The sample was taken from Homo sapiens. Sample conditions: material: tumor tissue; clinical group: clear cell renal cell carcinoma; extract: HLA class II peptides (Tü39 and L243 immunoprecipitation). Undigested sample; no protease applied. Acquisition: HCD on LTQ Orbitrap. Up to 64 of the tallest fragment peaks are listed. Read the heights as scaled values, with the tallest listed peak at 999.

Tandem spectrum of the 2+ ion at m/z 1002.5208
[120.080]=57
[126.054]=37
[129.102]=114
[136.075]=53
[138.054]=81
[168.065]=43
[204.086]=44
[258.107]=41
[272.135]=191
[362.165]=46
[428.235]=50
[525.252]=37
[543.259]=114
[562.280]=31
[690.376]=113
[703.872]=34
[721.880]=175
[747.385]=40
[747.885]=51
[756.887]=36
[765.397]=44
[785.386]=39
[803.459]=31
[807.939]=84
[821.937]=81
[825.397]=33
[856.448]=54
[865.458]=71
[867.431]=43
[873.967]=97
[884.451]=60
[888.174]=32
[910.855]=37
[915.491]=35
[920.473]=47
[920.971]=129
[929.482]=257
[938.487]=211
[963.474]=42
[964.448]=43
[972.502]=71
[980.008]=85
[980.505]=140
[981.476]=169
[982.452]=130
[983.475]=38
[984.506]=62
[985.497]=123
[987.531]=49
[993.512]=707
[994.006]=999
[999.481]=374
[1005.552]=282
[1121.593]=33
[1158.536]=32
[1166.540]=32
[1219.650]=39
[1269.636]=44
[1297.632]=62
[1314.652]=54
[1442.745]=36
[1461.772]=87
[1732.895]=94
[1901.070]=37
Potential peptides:
  RDRDLEVDTTLKSLSQQ, 0.99
Modifications: none; Molecular formula: C82H142N26O32; Mass error: -0.6 ppm; Share of listed intensity explained: 71%; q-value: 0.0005; Measured neutral mass: 2003.027 Da; Order not shown by the fragments: R1-D2, L5-E6
Fragment annotation: 258.11: y2-17, 272.14: b2, 362.17: y3, 428.24: b3, 525.25: b4-18, 543.26: b4, 562.28: y5, 690.38: y6, 721.88: b12^2, 756.89: b13-17^2, 765.40: b13^2, 785.39: b6, 803.46: y7, 821.94: b14^2, 856.45: b15-18^2, 865.46: b15^2, 867.43: b7-17, 884.45: b7, 920.47: b16-18^2, 920.97: b16-17^2, 929.48: b16^2, 981.48: b8-18, 982.45: b8-17, 993.51: precursor-18^2, 994.01: precursor-17^2, 999.48: b8, 1005.55: y9, 1219.65: y11, 1297.63: b11-17, 1314.65: b11, 1442.75: b12, 1461.77: y13, 1732.90: y15